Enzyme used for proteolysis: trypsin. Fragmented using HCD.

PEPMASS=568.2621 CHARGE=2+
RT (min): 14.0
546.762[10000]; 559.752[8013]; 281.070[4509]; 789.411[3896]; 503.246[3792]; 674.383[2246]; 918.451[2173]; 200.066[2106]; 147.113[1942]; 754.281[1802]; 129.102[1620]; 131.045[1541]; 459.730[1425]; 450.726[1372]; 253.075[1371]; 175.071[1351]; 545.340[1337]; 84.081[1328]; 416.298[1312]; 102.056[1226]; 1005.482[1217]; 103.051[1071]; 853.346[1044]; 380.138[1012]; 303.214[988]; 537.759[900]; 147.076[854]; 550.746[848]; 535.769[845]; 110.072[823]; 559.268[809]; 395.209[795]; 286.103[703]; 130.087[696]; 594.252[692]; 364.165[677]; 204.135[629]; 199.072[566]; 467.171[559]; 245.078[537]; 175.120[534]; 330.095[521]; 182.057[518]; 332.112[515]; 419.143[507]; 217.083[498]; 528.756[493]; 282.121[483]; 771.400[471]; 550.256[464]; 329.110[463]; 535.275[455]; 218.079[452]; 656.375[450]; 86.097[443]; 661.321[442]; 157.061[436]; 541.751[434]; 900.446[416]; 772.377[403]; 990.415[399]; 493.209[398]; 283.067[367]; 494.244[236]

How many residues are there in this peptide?
The peptide has 9 residues.

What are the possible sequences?
[+43.0058]-SSEDEELRK
Estimated probability: 0.90

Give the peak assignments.
147.11 y(1); 303.21 y(2); 416.30 y(3); 545.34 y(4); 674.38 y(5); 789.41 y(6); 395.21 y(6)++; 918.45 y(7); 459.73 y(7)++; 1005.48 y(8); 503.25 y(8)++; 131.05 b(1); 218.08 b(2); 129.10 y(1)-H2O; 130.09 y(1)-NH3; 656.38 y(5)-H2O; 771.40 y(6)-H2O; 772.38 y(6)-NH3; 900.45 y(7)-H2O; 450.73 y(7)-H2O++; 494.24 y(8)-H2O++; 200.07 b(2)-H2O; 329.11 b(3)-H2O; 103.05 a(1); 559.75 p-NH3++; 199.07 int SE-H2O; 217.08 int SE; 245.08 int ED; 84.08 immonium K-NH3; 86.10 immonium L/I; 102.06 immonium E